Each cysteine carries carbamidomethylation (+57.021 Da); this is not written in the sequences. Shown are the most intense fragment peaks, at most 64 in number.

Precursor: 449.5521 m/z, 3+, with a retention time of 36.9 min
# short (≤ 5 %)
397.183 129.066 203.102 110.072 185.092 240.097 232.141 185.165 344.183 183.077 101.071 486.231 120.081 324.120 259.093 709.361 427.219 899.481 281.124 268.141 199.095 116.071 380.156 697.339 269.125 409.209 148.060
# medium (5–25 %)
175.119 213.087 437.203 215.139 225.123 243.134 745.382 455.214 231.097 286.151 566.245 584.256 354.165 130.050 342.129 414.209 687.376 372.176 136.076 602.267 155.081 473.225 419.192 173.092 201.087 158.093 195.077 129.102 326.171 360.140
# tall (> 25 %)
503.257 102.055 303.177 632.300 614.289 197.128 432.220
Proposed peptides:
1. ELETELEAEQR [0.99]
Modifications: none | Theoretical neutral mass: 1345.6361 Da | Explained intensity: 76% | Bonds covered: 9 of 10 | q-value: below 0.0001 | Neutral mass: 1345.634 Da
Interpreted peaks: 101.071 Q immonium, 102.055 a1, 158.093 y1-NH3, 173.092 int(EA-CO), 175.119 y1, 183.077 int(EA-H2O), 201.087 int(EA), 203.102 int(ET-CO), 213.087 int(ET-H2O), 215.139 a2, 225.123 b2-H2O, 231.097 int(ET), 243.134 b2, 286.151 y2-NH3, 303.177 y2, 342.129 int(ETE-H2O), 344.183 a3, 354.165 b3-H2O, 360.140 int(ETE), 372.176 b3, 414.209 y3-H2O, 432.220 y3, 455.214 b4-H2O, 473.225 b4, 486.231 y4-NH3, 503.257 y4, 584.256 b5-H2O, 602.267 b5, 614.289 y5-H2O, 632.300 y5, 697.339 b6-H2O, 745.382 y6

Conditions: Taxon: Schistosoma mansoni. The protease used was trypsin.